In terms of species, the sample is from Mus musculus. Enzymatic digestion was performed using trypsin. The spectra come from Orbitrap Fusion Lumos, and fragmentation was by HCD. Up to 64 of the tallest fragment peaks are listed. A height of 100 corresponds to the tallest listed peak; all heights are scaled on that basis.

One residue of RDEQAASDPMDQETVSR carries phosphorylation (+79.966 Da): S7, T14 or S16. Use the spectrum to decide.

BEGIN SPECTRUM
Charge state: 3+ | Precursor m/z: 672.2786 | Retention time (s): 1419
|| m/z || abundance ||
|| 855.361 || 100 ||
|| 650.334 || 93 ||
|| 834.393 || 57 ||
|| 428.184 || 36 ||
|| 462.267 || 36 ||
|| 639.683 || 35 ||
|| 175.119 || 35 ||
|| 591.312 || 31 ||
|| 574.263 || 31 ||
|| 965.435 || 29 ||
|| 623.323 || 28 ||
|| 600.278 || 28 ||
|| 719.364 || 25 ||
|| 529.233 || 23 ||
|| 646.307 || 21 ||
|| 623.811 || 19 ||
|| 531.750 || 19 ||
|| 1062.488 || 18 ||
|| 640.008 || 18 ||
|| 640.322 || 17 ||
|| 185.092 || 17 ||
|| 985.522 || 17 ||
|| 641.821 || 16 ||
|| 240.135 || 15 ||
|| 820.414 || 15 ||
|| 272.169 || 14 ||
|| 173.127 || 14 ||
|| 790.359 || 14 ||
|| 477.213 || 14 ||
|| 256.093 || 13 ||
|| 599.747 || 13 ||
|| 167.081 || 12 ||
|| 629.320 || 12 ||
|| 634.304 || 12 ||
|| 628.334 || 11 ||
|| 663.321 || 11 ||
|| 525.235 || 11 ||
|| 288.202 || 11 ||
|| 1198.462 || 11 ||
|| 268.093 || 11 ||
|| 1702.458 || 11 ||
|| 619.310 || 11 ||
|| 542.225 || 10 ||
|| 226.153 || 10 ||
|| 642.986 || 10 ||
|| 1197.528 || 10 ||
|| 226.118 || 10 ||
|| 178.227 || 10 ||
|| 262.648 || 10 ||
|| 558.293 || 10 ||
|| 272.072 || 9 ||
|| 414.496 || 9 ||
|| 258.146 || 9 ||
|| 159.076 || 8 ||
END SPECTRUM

Result: site S7, RDEQAAS[Phospho]DPMDQETVSR. Compatible with y4 at 462.267, y5 at 591.312 and y7 at 834.393: S7. Not compatible: T14. On the basis of y4 at 462.267, y5 at 591.312 and y7 at 834.393, the site that fits is S7, not S16.

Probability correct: 99%
Peaks accounted for: b8-H3PO4 (855.361); y7 (834.393); b8-H3PO4++ (428.184); y4 (462.267); y1 (175.119); y5 (591.312); y8 (965.435); b5 (600.278); y6 (719.364); b4 (529.233); y9++ (531.750); y9 (1062.488); b11-H3PO4++ (599.747); b11-H3PO4 (1198.462); b10-H3PO4++ (542.225)